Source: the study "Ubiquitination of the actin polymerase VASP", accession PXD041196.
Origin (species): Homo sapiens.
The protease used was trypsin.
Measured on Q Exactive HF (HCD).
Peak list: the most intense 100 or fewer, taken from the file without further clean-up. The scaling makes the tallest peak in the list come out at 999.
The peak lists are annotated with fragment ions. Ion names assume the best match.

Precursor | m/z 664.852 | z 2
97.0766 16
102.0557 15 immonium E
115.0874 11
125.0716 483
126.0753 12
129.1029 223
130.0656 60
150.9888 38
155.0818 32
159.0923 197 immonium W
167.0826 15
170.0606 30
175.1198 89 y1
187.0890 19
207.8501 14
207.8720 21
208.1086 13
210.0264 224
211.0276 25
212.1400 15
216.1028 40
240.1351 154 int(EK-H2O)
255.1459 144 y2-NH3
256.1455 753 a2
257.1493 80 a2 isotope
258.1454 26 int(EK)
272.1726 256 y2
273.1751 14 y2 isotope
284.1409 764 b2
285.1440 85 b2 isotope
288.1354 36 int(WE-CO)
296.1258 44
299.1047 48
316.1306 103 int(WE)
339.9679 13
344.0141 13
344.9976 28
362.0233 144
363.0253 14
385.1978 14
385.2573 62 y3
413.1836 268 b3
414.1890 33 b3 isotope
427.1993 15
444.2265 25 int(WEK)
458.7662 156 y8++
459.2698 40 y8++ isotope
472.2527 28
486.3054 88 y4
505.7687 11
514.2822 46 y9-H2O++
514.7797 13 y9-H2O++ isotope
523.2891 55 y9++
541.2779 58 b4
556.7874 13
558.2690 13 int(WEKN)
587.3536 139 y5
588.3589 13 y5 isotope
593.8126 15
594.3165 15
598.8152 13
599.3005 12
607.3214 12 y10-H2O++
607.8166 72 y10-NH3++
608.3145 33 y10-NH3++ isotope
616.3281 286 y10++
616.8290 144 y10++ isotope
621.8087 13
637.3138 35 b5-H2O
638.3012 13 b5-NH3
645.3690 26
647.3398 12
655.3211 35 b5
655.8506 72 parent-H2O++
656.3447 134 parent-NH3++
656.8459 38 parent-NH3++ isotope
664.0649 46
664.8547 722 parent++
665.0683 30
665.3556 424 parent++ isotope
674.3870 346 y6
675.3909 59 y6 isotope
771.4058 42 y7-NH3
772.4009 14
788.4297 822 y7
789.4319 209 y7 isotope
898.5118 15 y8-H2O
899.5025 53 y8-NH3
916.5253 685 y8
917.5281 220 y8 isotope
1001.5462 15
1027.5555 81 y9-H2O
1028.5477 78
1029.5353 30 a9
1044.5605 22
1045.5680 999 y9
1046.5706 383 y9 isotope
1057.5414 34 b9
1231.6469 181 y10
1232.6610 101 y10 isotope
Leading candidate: PWEKNSTTLPR
Confidence: confident, 99%
Source protein: Vasodilator-stimulated phosphoprotein (VASP, P50552); Location: 309-319; Species: Homo sapiens; Precursor neutral mass: 1327.689 Da; Order not shown by the fragments: none